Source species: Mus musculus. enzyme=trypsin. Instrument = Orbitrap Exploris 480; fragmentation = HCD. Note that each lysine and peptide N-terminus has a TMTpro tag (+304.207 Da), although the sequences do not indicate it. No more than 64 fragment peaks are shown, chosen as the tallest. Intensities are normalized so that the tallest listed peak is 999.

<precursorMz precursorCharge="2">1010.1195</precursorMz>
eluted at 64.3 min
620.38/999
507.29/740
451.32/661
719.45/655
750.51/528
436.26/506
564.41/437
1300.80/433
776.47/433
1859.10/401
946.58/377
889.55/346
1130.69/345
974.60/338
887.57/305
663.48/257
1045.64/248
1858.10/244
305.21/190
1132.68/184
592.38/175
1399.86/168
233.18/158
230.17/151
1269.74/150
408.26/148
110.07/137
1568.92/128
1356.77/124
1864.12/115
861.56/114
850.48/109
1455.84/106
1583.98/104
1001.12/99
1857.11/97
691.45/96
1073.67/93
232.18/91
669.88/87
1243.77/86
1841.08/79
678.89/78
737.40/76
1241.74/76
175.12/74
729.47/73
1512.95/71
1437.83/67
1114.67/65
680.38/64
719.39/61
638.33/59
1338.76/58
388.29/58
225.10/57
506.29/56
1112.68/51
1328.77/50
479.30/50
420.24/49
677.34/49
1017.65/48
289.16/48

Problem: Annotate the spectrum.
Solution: 451.32 y1 +K; 564.41 y2 +L; 663.48 y3 +V; 750.51 y4 +S; 887.57 y5 +H; 974.60 y6 +S; 1073.67 y7 +V; 1130.69 y8 +G; 1243.77 y9 +L; 1300.80 y10 +G; 1399.86 y11 +V; 1512.95 y12 +L; 1583.98 y13 +A; 436.26 b1 +M; 507.29 b2 +A; 620.38 b3 +L; 719.45 b4 +V; 776.47 b5 +G; 889.55 b6 +L; 946.58 b7 +G; 1045.64 b8 +V; 1132.68 b9 +S; 1269.74 b10 +H; 1356.77 b11 +S; 678.89 b11++; 1455.84 b12 +V; 1568.92 b13 +L; 1112.68 y8-H2O; 1114.67 b9-H2O; 1338.76 b11-H2O; 669.88 b11-H2O++; 1437.83 b12-H2O; 408.26 a1; 479.30 a2; 592.38 a3; 691.45 a4; 861.56 a6; 1017.65 a8; 1241.74 a10; 1328.77 a11; 1001.12 parent-H2O++; 225.10 internal SH; 110.07 H immonium; 305.21 tag ion

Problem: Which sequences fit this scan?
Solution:
  MALVGLGVSHSVLK [99%]

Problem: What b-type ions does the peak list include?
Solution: b1, b2, b3, b4, b5, b6, b7, b8, b9, b10, b11, b12 and b13.